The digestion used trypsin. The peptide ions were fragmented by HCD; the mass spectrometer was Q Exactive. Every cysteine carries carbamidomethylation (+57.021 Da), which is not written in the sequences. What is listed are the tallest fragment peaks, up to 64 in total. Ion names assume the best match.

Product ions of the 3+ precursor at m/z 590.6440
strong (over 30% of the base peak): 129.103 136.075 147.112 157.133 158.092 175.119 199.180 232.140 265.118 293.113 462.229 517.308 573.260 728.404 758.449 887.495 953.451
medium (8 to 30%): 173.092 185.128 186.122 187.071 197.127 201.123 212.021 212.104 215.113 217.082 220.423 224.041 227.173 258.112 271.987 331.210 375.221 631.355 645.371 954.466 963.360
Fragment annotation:
y1 175.119
y2 232.140
y3 331.210
y5 517.308
y6 631.355
b2 185.128
y1-NH3 158.092
y2-NH3 215.113
a2 157.133
Best hit: AIGSQSLAQGEPNVSVGR
Conf.: probable, 90%
Next best: none
Explained intensity: 25%
Bonds covered: 6 of 17
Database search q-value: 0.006
Stretches of unproven order: A1-I2, G3-P12, V14-S15